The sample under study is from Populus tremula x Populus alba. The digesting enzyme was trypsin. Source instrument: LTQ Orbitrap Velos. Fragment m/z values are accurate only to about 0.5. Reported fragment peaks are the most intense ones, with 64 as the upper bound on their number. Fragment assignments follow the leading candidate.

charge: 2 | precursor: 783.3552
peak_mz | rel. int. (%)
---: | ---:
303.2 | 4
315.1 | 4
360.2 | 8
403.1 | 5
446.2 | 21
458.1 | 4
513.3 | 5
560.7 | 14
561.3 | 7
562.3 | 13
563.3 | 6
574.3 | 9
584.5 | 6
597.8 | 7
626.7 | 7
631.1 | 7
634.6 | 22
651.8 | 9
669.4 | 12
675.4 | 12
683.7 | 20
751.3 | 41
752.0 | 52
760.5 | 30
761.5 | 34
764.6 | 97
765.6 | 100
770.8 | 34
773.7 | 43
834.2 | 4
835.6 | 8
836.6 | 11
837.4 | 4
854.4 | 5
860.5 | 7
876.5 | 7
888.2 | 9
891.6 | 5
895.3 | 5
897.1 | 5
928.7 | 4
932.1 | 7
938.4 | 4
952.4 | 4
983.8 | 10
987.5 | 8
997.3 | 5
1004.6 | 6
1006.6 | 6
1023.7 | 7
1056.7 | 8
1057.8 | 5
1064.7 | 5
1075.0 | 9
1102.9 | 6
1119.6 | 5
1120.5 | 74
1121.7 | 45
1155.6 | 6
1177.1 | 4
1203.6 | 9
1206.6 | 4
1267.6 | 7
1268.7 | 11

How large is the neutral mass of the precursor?
Result 1564.696 Da; calc: (m/z − 1.00728) × 2.

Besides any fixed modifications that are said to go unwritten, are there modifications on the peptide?
Yes, it carries oxidation on M4 and oxidation on M6.

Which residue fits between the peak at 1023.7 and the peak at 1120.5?
Difference 96.8, in line with proline (P) (residue mass 97.1).

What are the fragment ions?
303.2 (y2 +QR), 360.2 (y3 +G), 562.3 (y5 +SD), 675.4 (y6 +L), 876.5 (y8 +SN), 1023.7 (y9 +M(ox)), 1120.5 (y10 +P), 560.7 (y10++), 1267.6 (y11 +M(ox)), 634.6 (y11++), 683.7 (y12++ +V), 446.2 (b4), 1004.6 (b9), 1206.6 (b11 +SD), 1006.6 (y9-NH3), 987.5 (b9-NH3), 563.3 (y5 iso1), 1121.7 (y10 iso1)

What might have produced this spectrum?
AQVM(ox)PM(ox)SNLSDGQR (confidence 99%)

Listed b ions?
b4, b9 and b11.

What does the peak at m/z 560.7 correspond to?
The peak at m/z 560.7 comes from y10++, that is, the last 10 residues (PMSNLSDGQR), charge 2+.

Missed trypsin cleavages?
Zero missed sites.